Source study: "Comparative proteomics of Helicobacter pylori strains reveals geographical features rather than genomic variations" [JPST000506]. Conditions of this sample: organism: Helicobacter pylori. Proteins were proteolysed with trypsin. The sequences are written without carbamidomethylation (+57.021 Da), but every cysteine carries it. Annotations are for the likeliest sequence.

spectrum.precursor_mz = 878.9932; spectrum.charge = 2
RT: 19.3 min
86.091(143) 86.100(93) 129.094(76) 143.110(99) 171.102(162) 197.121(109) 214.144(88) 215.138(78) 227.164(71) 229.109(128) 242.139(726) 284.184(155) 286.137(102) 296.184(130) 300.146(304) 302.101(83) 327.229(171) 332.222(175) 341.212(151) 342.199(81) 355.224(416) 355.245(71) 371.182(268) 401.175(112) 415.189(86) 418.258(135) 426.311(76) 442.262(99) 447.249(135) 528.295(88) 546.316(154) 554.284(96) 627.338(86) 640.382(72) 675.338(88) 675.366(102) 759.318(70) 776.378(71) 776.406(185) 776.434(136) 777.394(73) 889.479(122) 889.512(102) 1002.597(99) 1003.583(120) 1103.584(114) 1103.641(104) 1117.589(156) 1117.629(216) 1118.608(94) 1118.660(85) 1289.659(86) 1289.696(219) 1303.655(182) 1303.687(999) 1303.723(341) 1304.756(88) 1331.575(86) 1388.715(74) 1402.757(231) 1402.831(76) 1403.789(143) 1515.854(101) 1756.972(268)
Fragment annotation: 447.249: y4+ | 546.316: y5+ | 675.366: y6+ | 776.406: y7+ | 889.512: y8+ | 1002.597: y9+ | 1117.629: y10+ | 1303.687: y11+ | 1402.757: y12+ | 1515.854: y13+ | 640.382: b6+ | 1756.972: precursor+
Best candidate: AGILVWDLITEVN(deam)GKK, 85%; else other, 15%
Elemental formula: C81H133N19O24; Precursor mass error: -3.0 ppm; Share of listed intensity explained: 27%; Cleavages seen: 10 of 15; Order taken from the database: A1-I3, N13-K16